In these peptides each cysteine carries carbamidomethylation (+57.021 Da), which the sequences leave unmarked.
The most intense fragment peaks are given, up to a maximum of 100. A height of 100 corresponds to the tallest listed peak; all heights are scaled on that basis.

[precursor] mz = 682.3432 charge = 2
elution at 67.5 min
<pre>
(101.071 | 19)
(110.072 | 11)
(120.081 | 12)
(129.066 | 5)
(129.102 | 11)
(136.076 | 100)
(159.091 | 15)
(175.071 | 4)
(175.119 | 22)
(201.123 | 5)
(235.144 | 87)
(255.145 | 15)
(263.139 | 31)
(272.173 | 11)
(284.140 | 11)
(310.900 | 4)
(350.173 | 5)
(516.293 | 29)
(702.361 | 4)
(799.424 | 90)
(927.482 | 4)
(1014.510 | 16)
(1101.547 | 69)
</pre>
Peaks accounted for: y1+ at 175.119; y2+ at 272.173; y4+ at 516.293; y6+ at 799.424; y7+ at 927.482; y8+ at 1014.510; y9+ at 1101.547; b2+ at 263.139; b3+ at 350.173; y2-NH3+ at 255.145; a2+ at 235.144; int SS at 175.071; int PW at 284.140; immonium Q at 101.071; immonium F at 120.081; immonium Y at 136.076; immonium W at 159.091
Top candidate: YVSSQPWPFPR
Estimated confidence: near certain
PTMs: none | Chemical formula: C66H90N16O16 | Error: -0.2 ppm | Intensity explained: 93% | Bond coverage: 7 of 10 | Order taken from the database: Y1-V2, P6-W7, P8-F9

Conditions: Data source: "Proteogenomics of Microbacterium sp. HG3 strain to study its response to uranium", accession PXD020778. This sample is of Microbacterium sp. origin. Sample details: strain: HG3. Protease used: trypsin. MS instrument: Q Exactive HF.